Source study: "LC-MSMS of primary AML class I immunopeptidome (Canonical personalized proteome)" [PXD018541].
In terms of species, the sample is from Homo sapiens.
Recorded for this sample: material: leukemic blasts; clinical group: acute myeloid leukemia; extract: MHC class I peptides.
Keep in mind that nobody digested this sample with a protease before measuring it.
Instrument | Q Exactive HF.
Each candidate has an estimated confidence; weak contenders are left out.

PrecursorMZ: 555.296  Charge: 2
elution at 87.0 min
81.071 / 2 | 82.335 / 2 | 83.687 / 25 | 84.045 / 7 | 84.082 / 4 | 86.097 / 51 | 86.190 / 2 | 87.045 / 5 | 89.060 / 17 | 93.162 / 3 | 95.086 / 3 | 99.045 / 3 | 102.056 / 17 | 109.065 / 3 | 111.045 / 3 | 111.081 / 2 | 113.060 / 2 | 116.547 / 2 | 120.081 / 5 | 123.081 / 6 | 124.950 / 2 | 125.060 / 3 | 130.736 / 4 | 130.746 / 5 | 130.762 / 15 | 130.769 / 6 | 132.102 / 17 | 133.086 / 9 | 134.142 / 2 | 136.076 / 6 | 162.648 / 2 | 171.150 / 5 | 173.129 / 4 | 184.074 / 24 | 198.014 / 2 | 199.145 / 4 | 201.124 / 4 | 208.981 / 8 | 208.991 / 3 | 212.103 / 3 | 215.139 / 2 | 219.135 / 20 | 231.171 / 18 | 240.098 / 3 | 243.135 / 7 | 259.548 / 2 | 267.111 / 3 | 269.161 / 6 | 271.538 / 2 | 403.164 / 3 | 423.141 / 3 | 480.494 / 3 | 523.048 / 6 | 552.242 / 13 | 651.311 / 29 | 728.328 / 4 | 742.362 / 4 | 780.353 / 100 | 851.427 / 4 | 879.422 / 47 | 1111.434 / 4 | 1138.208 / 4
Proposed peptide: HEGDLVEVVL
Posterior probability: 99%
Share of listed intensity explained: 54%
Bond coverage: 6 of 9
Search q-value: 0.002
Stretches of unproven order: H1-E2, G3-L5
Labelled peaks: 132.10 is y1 | 231.17 is y2 | 267.11 is b2 | 552.24 is b5 | 651.31 is b6 | 780.35 is b7 | 879.42 is b8 | 851.43 is a8 | 171.15 is int. VV-CO | 199.15 is int. VV | 84.05 is imm E-H2O | 86.10 is imm L/I | 102.06 is imm E